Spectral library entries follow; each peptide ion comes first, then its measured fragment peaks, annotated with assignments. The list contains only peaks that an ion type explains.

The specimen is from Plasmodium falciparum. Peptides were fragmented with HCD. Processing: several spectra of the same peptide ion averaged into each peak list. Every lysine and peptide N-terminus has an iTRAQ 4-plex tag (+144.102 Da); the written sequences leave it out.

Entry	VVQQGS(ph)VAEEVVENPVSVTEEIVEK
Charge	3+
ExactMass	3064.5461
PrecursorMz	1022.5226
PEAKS
> 145.107 70 cleaved tag,
> 169.133 271 internal PV-CO,
> 173.092 144 internal AE-CO,
> 183.112 79 internal VT-H2O,
> 187.107 80 internal VS,
> 197.128 116 internal PV,
> 201.087 235 internal AE,
> 201.123 95 internal VT,
> 213.086 91 internal TE-H2O,
> 229.117 88 internal EV,
> 231.097 97 internal TE,
> 241.081 216 internal EE-H2O,
> 259.091 191 internal EE,
> 291.214 553 y1,
> 330.129 118 internal AEE,
> 343.246 103 b2,
> 402.246 484 y2-H2O,
> 420.257 483 y2,
> 471.304 375 b3,
> 519.326 864 y3,
> 599.364 520 b4,
> 632.409 457 y4,
> 656.384 192 b5,
> 687.387 127 y11 2+,
> 725.406 489 b6-H3PO4,
> 743.441 97 y5-H2O,
> 761.453 258 y5,
> 824.475 1000 b7-H3PO4,
> 890.494 245 y6,
> 895.513 295 b8-H3PO4,
> 991.545 408 y7,
> 993.490 207 b8,
> 1024.553 112 b9-H3PO4,
> 1090.613 75 y8,
> 1177.646 85 y9
Est. probability: 0.99

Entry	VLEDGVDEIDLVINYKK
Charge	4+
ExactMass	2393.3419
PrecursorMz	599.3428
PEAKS
> 136.076 203 imm. Y,
> 145.107 206 cleaved tag,
> 185.165 143 internal LV-CO,
> 201.124 250 internal ID-CO,
> 213.160 94 internal LV,
> 217.082 153 internal ED-CO,
> 229.119 361 internal ID,
> 244.178 130 b1,
> 245.077 413 internal ED,
> 291.216 527 y1,
> 328.187 198 internal DLV,
> 342.203 104 internal IDL,
> 363.743 70 y3 2+,
> 420.765 251 y4 2+,
> 473.188 100 internal DEID,
> 477.307 658 y5 2+,
> 486.307 222 b3,
> 526.841 544 y6 2+,
> 563.416 106 y2,
> 583.383 415 y7 2+,
> 601.333 293 b4,
> 640.896 1000 y8 2+,
> 697.441 225 y9 2+,
> 726.481 125 y3,
> 729.432 108 a6,
> 757.423 303 b6,
> 761.960 77 y10 2+,
> 762.461 81 y10 2+ isotope,
> 819.474 130 y11 2+,
> 840.522 322 y4,
> 872.450 364 b7,
> 953.606 309 y5,
> 1001.493 305 b8,
> 1052.678 104 y6
Est. probability: 0.99

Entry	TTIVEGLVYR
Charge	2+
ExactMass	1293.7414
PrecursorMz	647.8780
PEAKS
> 136.076 484 imm. Y,
> 145.108 601 cleaved tag,
> 158.092 159 y1-NH3,
> 175.119 783 y1,
> 187.072 49 internal EG,
> 201.123 78 internal VE-CO,
> 218.161 484 a1,
> 229.118 72 internal VE,
> 246.157 357 b1,
> 263.139 70 internal VY,
> 286.140 144 internal VEG,
> 300.156 108 internal EGL,
> 319.210 55 a2,
> 321.156 297 y2-NH3,
> 329.195 169 b2-H2O,
> 338.183 156 y2,
> 347.205 456 b2,
> 399.224 158 internal IVEG,
> 420.225 105 y3-NH3,
> 432.294 271 a3,
> 437.251 92 y3,
> 442.279 124 b3-H2O,
> 460.290 426 b3,
> 531.363 55 a4,
> 550.336 67 y4,
> 559.358 276 b4,
> 607.357 935 y5,
> 638.875 160 precursor-H2O 2+,
> 688.401 139 b5,
> 718.388 62 y6-H2O,
> 719.380 45 y6-NH3,
> 736.400 644 y6,
> 745.422 316 b6,
> 830.513 48 a7,
> 835.469 1000 y7,
> 858.507 123 b7,
> 948.553 388 y8,
> 957.576 42 b8,
> 1049.601 781 y9
Est. probability: 0.99